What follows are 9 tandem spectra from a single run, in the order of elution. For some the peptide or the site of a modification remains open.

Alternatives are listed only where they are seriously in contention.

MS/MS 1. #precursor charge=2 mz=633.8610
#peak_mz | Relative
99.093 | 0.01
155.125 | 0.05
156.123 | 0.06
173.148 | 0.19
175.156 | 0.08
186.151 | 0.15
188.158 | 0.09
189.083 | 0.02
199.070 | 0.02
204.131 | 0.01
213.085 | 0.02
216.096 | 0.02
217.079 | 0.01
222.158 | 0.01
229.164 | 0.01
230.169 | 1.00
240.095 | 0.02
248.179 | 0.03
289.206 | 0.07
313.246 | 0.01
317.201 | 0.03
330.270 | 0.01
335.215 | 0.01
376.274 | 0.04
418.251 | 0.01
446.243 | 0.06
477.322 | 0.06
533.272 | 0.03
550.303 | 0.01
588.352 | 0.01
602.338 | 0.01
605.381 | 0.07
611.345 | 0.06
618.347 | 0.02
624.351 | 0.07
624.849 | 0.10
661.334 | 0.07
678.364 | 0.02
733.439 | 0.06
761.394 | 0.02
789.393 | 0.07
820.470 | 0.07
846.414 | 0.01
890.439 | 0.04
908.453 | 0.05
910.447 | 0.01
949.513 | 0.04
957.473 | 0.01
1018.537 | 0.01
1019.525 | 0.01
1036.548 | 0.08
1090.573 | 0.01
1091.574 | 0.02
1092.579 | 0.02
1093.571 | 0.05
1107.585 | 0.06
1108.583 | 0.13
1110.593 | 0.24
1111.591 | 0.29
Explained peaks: 376.274 = y1; 477.322 = y2; 605.381 = y3; 733.439 = y4; 820.470 = y5; 949.513 = y6; 317.201 = b1; 446.243 = b2; 533.272 = b3; 661.334 = b4; 789.393 = b5; 890.439 = b6; 588.352 = y3-NH3; 289.206 = a1; 418.251 = a2; 761.394 = a5; 624.351 = p-H2O++; 624.849 = p-NH3++; 230.169 = cleaved tag
Call: [+229.1629]-SESQQTK[+229.1629] with an M+1 precursor, confident, 99%
Mods: a TMT 6/10/11-plex tag on the N-terminus and a TMT 6/10/11-plex tag on K7
Matched intensity: 50%
Protein: ATP synthase subunit beta, chloroplastic (atpB, A0A0S2IDH6)

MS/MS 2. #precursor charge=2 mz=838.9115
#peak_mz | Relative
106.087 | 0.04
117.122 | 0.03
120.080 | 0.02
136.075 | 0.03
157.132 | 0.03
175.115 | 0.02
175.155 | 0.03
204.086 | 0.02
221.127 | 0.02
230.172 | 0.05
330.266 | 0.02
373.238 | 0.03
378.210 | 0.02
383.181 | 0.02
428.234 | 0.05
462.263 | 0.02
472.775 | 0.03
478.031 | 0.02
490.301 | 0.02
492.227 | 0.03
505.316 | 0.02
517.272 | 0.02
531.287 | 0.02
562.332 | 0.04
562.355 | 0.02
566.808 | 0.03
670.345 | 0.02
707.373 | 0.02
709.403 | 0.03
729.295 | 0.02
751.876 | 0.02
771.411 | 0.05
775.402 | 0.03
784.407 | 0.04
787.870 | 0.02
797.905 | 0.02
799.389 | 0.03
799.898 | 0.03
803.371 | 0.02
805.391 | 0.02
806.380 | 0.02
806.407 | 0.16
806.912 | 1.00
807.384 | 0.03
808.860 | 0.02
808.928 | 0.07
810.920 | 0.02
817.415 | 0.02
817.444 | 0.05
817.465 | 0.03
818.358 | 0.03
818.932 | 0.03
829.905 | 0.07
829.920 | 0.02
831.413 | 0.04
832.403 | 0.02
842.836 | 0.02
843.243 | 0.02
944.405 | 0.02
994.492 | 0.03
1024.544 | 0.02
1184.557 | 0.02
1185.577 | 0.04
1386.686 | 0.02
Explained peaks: 505.316 = y2; 562.332 = y3; 709.403 = y4; 1185.577 = y9; 492.227 = b2; 994.492 = y7-NH3; 803.371 = b6-CH4SO; 829.905 = p-H2O++; 120.080 = immonium F
Call: [+229.1629]-M[+15.9949]DSSSNTFGEK[+229.1629], possible, 60%

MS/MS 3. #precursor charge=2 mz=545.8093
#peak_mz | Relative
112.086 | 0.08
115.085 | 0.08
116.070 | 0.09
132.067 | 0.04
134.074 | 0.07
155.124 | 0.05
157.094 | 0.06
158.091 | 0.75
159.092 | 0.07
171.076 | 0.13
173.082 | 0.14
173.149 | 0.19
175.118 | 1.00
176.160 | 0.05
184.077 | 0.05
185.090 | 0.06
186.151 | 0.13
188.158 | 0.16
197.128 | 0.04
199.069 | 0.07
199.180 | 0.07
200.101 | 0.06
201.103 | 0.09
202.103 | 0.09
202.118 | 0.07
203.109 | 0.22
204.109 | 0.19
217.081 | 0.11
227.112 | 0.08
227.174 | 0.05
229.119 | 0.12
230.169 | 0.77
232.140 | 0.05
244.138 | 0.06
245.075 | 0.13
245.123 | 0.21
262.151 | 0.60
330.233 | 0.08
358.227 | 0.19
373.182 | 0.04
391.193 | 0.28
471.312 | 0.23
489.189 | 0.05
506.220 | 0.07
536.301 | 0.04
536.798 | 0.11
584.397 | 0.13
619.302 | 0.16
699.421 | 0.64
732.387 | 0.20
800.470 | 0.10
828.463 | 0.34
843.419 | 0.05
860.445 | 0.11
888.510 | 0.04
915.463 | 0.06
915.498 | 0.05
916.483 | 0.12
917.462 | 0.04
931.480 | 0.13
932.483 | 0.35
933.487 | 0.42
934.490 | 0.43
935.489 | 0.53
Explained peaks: 175.118 = y1; 262.151 = y2; 391.193 = y3; 506.220 = y4; 619.302 = y5; 732.387 = y6; 358.227 = b1; 471.312 = b2; 584.397 = b3; 699.421 = b4; 828.463 = b5; 915.498 = b6; 158.091 = y1-NH3; 244.138 = y2-H2O; 245.123 = y2-NH3; 373.182 = y3-H2O; 489.189 = y4-NH3; 330.233 = a1; 800.470 = a5; 536.301 = p-H2O++; 536.798 = p-NH3++; 199.180 = int. LL-CO; 217.081 = int. ES; 227.174 = int. LL; 229.119 = int. LD; 245.075 = int. DE; 112.086 = immonium R-NH3; 230.169 = cleaved tag
Call: [+229.1629]-QLLDESR with an M+1 precursor, confident, 99%
Mods: a TMT 6/10/11-plex tag on the N-terminus
Matched intensity: 59%
Protein: MPPA2 protein (HaLaN_01507, A0A699YG22)

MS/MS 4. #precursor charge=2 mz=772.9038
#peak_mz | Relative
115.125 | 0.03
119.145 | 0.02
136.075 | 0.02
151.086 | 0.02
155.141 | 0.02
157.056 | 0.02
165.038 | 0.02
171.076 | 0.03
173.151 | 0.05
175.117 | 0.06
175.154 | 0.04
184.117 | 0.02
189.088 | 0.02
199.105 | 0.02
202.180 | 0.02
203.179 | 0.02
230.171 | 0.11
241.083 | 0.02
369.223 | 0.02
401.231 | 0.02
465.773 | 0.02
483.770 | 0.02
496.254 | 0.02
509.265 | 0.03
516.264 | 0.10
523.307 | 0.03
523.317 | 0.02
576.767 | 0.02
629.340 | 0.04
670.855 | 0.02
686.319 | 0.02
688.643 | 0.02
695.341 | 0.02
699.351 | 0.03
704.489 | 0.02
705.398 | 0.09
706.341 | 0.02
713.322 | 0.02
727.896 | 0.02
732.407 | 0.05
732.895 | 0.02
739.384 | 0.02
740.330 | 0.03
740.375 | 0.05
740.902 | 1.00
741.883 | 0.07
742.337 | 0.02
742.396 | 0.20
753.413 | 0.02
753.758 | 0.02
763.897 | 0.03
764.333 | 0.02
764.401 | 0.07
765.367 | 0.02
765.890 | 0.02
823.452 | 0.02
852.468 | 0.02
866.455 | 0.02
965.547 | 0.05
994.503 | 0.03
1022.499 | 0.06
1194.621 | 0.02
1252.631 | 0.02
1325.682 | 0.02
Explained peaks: 523.307 = y2; 753.413 = y4; 401.231 = b2; 516.264 = b3; 629.340 = b4; 1022.499 = b7; 852.468 = y5-CH4SO; 965.547 = y6-CH4SO; 1194.621 = y8-CH4SO; 994.503 = a7; 740.902 = p-CH4SO++; 763.897 = p-H2O++; 764.401 = p-NH3++; 136.075 = immonium Y; 230.171 = cleaved tag
Call: [+229.1629]-GNDLYTEM[+15.9949]K[+229.1629], possible, 40%

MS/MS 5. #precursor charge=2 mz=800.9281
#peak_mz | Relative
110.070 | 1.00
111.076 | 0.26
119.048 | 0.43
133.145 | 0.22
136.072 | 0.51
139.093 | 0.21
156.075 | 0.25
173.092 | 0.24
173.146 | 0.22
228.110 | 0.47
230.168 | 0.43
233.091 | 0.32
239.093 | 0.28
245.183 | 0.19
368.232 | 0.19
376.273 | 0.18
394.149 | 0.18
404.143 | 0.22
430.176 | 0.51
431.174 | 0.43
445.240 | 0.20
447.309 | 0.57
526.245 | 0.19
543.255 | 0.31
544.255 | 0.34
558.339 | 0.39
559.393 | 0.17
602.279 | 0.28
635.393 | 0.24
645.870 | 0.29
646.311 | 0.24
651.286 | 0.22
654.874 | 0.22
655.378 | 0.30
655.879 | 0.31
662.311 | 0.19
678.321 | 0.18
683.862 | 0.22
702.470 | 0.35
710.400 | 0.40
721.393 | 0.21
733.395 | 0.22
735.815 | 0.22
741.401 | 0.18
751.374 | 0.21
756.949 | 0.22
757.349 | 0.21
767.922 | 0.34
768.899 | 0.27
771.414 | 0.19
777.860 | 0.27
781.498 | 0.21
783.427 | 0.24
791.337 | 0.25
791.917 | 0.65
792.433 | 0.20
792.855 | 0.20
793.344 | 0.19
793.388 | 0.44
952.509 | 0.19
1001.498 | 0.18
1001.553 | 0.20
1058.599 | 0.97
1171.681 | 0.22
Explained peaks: 376.273 = y1; 447.309 = y2; 702.470 = y5; 1058.599 = y9; 1171.681 = y10; 654.874 = y11++; 543.255 = b4; 645.870 = y11-H2O++; 791.917 = p-H2O++; 110.070 = immonium H; 230.168 = cleaved tag; 655.378 = y11++ 13C; 655.879 = y11++ 13C2
Call: YEHLGSDPAALAK[+229.1629], confident, 99%
Mods: a TMT 6/10/11-plex tag on K13
Precursor mass error: -2.7 ppm
Matched intensity: 30%

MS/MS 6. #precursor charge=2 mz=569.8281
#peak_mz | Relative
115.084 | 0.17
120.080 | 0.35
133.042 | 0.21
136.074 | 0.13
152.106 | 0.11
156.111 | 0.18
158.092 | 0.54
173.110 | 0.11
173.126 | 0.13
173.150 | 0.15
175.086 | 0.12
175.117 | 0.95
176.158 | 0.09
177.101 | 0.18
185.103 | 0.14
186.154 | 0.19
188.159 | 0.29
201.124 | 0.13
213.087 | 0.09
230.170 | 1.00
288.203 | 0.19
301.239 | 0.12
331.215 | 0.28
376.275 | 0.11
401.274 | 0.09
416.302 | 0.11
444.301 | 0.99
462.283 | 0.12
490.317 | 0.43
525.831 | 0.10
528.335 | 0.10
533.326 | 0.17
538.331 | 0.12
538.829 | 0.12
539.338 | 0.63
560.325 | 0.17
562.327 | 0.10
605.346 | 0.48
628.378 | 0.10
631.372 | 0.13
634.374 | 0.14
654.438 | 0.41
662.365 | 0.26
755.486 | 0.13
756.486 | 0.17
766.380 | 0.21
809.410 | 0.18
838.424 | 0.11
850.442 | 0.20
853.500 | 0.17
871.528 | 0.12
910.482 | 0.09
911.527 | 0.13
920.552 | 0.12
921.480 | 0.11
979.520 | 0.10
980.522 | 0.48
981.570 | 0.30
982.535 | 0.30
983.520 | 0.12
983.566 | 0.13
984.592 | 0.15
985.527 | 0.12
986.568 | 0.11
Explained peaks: 175.117 = y1; 288.203 = y2; 809.410 = y7; 533.326 = b3; 662.365 = b4; 850.442 = b6; 158.092 = y1-NH3; 301.239 = a1; 634.374 = a4; 560.325 = p-H2O++; 120.080 = immonium F; 230.170 = cleaved tag
Call: [+229.1629]-VGFETSLR with an M+1 precursor, confident, 98%
Mods: a TMT 6/10/11-plex tag on the N-terminus
Matched intensity: 30%
Protein: RuvB-like helicase (HaLaN_11357, A0A699Z7N9)

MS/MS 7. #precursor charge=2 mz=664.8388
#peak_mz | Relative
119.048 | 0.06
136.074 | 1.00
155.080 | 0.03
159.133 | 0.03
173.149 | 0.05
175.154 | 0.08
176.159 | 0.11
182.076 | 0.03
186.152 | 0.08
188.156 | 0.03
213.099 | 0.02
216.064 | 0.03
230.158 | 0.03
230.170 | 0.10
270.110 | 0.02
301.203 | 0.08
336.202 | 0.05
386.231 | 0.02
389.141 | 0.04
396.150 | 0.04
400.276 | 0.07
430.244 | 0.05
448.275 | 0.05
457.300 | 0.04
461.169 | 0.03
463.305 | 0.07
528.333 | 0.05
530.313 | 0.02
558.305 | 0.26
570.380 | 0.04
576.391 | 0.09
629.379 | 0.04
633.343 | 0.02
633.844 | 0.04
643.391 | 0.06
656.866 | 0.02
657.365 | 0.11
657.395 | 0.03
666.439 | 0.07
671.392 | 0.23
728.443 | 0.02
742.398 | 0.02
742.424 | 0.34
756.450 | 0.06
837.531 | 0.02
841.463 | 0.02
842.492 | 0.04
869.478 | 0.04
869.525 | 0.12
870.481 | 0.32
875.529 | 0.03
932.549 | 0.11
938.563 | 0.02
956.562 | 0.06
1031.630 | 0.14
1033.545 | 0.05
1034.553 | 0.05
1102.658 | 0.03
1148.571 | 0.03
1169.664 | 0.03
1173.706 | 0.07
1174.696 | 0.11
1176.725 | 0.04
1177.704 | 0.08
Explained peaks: 430.244 = b2; 558.305 = b3; 671.392 = b4; 742.424 = b5; 870.481 = b6; 1033.545 = b7; 530.313 = a3; 643.391 = a4; 842.492 = a6; 136.074 = immonium Y; 230.170 = cleaved tag; 1034.553 = b7 13C
Call: [+229.1629]-EAQLAQYNY, probable, 95%
Mods: a TMT 6/10/11-plex tag on the N-terminus
Precursor mass error: +1.4 ppm
Matched intensity: 48%
Protein: Anticodon-binding domain-containing protein (HaLaN_23681, A0A699ZSB6)
Termini: one end was not made by the enzyme

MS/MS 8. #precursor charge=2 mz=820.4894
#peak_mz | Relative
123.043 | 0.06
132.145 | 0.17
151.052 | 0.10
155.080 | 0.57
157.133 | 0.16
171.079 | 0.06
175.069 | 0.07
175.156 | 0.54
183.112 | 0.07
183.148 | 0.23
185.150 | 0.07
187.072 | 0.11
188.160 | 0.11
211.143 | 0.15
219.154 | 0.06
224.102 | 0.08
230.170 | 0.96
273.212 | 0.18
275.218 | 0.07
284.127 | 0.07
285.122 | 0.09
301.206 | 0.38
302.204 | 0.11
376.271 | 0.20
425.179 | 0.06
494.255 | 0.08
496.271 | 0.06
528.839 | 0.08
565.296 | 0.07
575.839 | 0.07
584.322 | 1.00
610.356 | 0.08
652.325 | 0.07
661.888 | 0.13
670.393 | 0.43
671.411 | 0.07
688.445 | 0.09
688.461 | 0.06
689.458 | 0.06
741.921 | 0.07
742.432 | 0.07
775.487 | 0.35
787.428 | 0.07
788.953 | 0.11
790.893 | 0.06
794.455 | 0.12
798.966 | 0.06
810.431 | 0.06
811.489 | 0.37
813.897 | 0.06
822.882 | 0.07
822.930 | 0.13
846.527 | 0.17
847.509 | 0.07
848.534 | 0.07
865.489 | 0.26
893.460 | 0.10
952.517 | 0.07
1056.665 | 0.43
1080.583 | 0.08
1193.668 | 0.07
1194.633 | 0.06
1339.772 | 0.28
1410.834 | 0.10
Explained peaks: 376.271 = y1; 688.461 = y5; 775.487 = y6; 846.527 = y7; 1056.665 = y9; 528.839 = y9++; 1339.772 = y12; 670.393 = y12++; 301.206 = b1; 584.322 = b4; 794.455 = b6; 865.489 = b7; 952.517 = b8; 1080.583 = b10; 1193.668 = b11; 661.888 = y12-NH3++; 273.212 = a1; 811.489 = p-H2O++; 155.080 = int. PG; 183.148 = int. PL-CO; 187.072 = int. GE; 211.143 = int. PL; 494.255 = int. PGEPL; 565.296 = int. PGEPLA; 230.170 = cleaved tag
Call: [+229.1629]-APGEPLASGALAK[+229.1629], confident, 99%
Mods: a TMT 6/10/11-plex tag on the N-terminus and a TMT 6/10/11-plex tag on K13
Precursor mass error: -4.1 ppm
Matched intensity: 65%
Protein: NADPH dependent alkenal/alkenone reductase (HaLaN_08392, A0A699YTU6)
Termini: one end was not made by the enzyme

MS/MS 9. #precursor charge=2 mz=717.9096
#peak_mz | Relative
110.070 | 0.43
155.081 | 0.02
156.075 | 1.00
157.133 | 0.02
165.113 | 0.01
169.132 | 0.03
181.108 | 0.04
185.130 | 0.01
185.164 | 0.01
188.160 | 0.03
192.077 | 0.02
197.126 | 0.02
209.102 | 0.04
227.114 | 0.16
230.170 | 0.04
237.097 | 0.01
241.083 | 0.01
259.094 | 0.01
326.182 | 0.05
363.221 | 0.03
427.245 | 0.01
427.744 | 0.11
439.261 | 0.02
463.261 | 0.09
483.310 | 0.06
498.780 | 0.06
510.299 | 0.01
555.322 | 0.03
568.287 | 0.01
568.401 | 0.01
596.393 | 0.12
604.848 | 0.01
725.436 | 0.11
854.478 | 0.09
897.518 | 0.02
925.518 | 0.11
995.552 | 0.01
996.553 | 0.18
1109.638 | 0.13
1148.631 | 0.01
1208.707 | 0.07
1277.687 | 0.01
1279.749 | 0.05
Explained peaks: 156.075 = y1; 227.114 = y2; 326.182 = y3; 439.261 = y4; 510.299 = y5; 1148.631 = y11; 483.310 = b3; 596.393 = b4; 725.436 = b5; 854.478 = b6; 925.518 = b7; 996.553 = b8; 1109.638 = b9; 1208.707 = b10; 1279.749 = b11; 209.102 = y2-H2O; 568.401 = a4; 897.518 = a7; 157.133 = int. AL-CO; 169.132 = int. PV-CO; 185.130 = int. AL; 197.126 = int. PV; 110.070 = immonium H; 230.170 = cleaved tag
Call: [+229.1629]-GPVIEEAALVAH, confident, 99%
Mods: a TMT 6/10/11-plex tag on the N-terminus
Precursor mass error: -2.4 ppm
Matched intensity: 84%
Protein: D-isomer specific 2-hydroxyacid dehydrogenase NAD-binding domain-containing protein (HaLaN_00704, A0A699Y7I6)
Termini: one end was not made by the enzyme

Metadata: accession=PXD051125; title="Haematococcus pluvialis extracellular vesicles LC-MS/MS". The study profiles the proteins of extracellular vesicles isolated from the culture medium of the microalga Haematococcus pluvialis at three growth stages (green vegetative motile, green nonmotile, red nonmotile cyst), grown under high light and sodium acetate stress. Two biological replicates per stage were TMT-labelled, pooled, and fractionated by HPLC before LC-MS/MS. Experimental condition: organism: Haematococcus pluvialis; material: extracellular vesicles from culture medium; treatment: high light (350 µmol/m2/s) and sodium acetate (45 mM) stress; extract: exosome protein extraction kit, tryptic peptides; method: TMT labelling, HPLC fractionation, LC-MS/MS. Protein cleavage by trypsin.